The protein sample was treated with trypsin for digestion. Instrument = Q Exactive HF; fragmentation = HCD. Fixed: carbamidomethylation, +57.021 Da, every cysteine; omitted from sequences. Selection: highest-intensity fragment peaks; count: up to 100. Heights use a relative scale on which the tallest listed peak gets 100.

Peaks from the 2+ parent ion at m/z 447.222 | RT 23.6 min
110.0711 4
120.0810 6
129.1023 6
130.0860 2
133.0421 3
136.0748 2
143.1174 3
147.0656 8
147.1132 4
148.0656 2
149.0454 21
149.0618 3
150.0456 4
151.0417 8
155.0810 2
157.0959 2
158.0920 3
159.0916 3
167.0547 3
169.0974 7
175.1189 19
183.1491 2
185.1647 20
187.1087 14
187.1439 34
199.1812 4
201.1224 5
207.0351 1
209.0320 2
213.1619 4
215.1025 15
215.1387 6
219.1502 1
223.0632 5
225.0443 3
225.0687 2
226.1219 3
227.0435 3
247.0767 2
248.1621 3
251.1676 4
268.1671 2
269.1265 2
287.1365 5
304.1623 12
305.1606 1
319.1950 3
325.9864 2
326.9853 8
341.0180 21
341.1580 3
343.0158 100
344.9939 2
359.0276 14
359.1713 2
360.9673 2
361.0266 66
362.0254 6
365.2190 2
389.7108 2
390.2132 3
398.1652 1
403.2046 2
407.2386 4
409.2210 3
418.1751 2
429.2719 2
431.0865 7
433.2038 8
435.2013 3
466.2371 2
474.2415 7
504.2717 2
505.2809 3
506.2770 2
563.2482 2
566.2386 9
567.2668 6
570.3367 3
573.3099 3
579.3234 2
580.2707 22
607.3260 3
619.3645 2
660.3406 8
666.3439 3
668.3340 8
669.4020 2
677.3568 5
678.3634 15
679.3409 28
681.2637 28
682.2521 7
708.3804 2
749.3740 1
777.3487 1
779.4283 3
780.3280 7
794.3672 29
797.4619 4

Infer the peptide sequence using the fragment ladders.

Precursor record: m/z 447.222 | charge 2+ | neutral mass 892.429 Da.

y ions: C-terminus first, starting mass water plus a proton (19.018):
y1 175.1189: +156.1011 = R
y2 304.1623: +129.0434 = E
y3 433.2038: +129.0415 = E
y4 580.2707: +147.0669 = F
y5 679.3409: +99.0702 = V
y6 794.3672: +115.0263 = D
What is left from the last y ion to MH+: 99.07 = V

The peptide comes out as VDVFEER, calculated mass 892.429 Da.

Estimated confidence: 99%
Peaks accounted for: y1 = 175.1189 | y2 = 304.1623 | y3 = 433.2038 | y4 = 580.2707 | y5 = 679.3409 | y6 = 794.3672 | b2 = 215.1025 | y1-NH3 = 158.0920 | y2-NH3 = 287.1365 | y4-NH3 = 563.2482 | a2 = 187.1087 | imm. F = 120.0810